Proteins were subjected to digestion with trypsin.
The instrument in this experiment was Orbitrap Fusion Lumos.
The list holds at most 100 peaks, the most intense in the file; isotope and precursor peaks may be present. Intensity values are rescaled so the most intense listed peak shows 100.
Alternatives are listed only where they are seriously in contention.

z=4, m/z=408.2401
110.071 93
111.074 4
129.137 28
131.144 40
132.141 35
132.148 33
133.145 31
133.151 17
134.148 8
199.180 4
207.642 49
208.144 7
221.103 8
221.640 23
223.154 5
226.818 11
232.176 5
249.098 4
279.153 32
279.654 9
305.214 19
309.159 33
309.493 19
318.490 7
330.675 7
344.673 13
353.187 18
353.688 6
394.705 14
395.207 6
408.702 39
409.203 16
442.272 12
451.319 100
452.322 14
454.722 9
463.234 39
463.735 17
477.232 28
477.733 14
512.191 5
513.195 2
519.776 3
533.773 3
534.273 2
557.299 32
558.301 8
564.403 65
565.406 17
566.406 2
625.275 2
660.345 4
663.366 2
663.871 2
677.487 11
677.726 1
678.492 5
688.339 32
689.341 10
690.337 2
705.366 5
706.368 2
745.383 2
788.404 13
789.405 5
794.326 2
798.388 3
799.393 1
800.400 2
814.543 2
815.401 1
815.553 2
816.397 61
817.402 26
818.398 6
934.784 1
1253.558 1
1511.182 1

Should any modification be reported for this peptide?
Yes, modified as follows: a TMTpro tag on the N-terminus and a TMTpro tag on K8.

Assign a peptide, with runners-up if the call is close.
(tmtpro)-HDMQHLLK(tmtpro)
Reliability: 0.99
Close rivals: none close

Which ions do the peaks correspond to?
imm H: 110.071
imm H M+1: 111.074
tag reporter: 129.137
tag reporter: 131.144
tag reporter: 132.141
tag reporter: 132.148
tag reporter: 133.145
tag reporter: 133.151
tag reporter: 134.148
b1++: 221.640
b2++: 279.153
b2++ M+1: 279.654
tag ion: 305.214
b5+++: 318.490
b3++: 344.673
b1: 442.272
y1: 451.319
y1 M+1: 452.322
b5++: 477.232
b5++ M+1: 477.733
int DMQH: 512.191
int DMQH M+1: 513.195
b6++: 533.773
b6++ M+1: 534.273
b2: 557.299
b2 M+1: 558.301
y2: 564.403
y2 M+1: 565.406
y2 M+2: 566.406
a3: 660.345
y3: 677.487
y3 M+1: 678.492
b3: 688.339
b3 M+1: 689.341
a4: 788.404
a4 M+1: 789.405
b4-H2O: 798.388
b4-H2O M+1: 799.393
y4: 814.543
y4 M+1: 815.553
b4: 816.397
b4 M+1: 817.402
b4 M+2: 818.398